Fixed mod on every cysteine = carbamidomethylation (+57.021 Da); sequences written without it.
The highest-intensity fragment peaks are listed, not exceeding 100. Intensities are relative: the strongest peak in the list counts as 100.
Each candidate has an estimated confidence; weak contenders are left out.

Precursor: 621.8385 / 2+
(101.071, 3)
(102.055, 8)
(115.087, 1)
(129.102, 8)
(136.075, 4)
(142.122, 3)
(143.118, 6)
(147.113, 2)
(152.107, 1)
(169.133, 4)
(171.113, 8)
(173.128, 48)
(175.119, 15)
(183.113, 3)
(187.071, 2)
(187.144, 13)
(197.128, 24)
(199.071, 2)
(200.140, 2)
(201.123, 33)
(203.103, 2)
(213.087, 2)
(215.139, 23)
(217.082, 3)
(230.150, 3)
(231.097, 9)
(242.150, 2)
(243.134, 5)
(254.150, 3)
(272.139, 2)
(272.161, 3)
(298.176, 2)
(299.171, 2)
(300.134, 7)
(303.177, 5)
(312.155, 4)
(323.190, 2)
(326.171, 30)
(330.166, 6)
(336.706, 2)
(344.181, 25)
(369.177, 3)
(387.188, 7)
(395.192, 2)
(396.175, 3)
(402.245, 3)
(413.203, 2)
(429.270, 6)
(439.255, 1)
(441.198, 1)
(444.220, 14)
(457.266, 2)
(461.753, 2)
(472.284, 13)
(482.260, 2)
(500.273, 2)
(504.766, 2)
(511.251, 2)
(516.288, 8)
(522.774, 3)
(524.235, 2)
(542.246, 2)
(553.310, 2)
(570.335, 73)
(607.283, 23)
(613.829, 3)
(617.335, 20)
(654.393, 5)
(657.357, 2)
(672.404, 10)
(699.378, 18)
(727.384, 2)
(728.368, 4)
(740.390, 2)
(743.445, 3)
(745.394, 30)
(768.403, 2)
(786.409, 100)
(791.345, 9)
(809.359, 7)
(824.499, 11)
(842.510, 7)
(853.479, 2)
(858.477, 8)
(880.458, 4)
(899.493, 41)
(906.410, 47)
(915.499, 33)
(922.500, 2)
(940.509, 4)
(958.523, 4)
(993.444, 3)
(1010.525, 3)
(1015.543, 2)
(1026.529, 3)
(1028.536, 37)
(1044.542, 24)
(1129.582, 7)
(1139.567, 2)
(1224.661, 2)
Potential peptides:
1. LTEISEPAQVR, probability 98%
Modifications: none
Calculated monoisotopic mass: 1241.6616 Da
Bond coverage: 8 of 10
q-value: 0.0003
Precursor neutral mass: 1241.662 Da
Marked peaks: immonium Q = 101.071, immonium E = 102.055, internal-IS-CO = 173.128, y1 = 175.119, internal-IS-H2O = 183.113, a2 = 187.144, b2-H2O = 197.128, internal-SE-H2O = 199.071, internal-IS = 201.123, internal-TE-CO = 203.103, internal-TE-H2O = 213.087, b2 = 215.139, internal-SE = 217.082, internal-TE = 231.097, internal-EI = 243.134, internal-AQV = 299.171, internal-EIS-H2O = 312.155, b3-H2O = 326.171, internal-EIS = 330.166, b3 = 344.181, y3 = 402.245, a4 = 429.270, b4-H2O = 439.255, b4 = 457.266, y5-NH3 = 553.310, y5 = 570.335, y6 = 699.378, y7-H2O = 768.403, y7 = 786.409, y8 = 899.493, y9-H2O = 1010.525, y9 = 1028.536, y10 = 1129.582

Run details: The analysed material came from Nicotiana benthamiana. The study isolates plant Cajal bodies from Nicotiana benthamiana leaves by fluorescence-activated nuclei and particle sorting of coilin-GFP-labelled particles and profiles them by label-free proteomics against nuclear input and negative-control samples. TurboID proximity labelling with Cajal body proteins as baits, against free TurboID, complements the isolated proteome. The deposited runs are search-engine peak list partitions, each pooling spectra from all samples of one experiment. Recorded for this sample: material: leaf nuclear fractions and isolated Cajal bodies; extract: fluorescence-activated sorted nuclei and particles, crosslink reversed; method: label-free, Orbitrap Exploris 480, top20 HCD; pooled peak list. Proteins were proteolysed with trypsin. Peaks come from MaxQuant's processed lists, in which most multiply charged fragments are given as 1+.